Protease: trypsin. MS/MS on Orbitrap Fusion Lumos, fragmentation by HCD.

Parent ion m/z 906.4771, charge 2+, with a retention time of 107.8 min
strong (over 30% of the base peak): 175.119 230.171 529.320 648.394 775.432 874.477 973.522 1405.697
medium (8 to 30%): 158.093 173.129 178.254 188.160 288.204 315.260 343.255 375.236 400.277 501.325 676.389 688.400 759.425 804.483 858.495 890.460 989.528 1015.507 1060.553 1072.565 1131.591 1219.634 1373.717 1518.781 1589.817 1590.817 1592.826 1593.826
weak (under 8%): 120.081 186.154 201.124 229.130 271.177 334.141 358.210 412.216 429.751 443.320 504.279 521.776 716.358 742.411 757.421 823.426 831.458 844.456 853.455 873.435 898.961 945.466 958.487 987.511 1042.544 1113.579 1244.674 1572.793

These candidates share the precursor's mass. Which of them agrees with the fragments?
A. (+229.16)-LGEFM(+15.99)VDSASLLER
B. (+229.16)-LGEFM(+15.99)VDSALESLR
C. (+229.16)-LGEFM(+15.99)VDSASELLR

It's B: (+229.16)-LGEFM(+15.99)VDSALESLR. b and y ion matches: 10 for A, 13 for B and 11 for C.

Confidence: almost certain, 99%
What each peak is: immonium F at 120.081, y(1)-NH3 at 158.093, y(1) at 175.119, cleaved tag at 230.171, y(2)-NH3 at 271.177, y(2) at 288.204, a(1) at 315.260, internal GEF at 334.141, b(1) at 343.255, y(3)-NH3 at 358.210, y(3) at 375.236, b(2) at 400.277, a(3) at 501.325, y(4) at 504.279, b(3) at 529.320, a(4) at 648.394, b(4) at 676.389, y(6) at 688.400, y(7)-H2O at 757.421, b(5)-CH4SO at 759.425, y(7) at 775.432, b(5) at 823.426, b(6)-CH4SO at 858.495, y(8)-NH3 at 873.435, prec-CH4SO^2 at 874.477, y(8) at 890.460, b(7)-CH4SO at 973.522, y(9) at 989.528, b(8)-CH4SO at 1060.553, y(10)-CH4SO at 1072.565, b(9)-CH4SO at 1131.591, y(11)-CH4SO at 1219.634, b(10)-CH4SO at 1244.674, b(11)-CH4SO at 1373.717, y(13)-CH4SO at 1405.697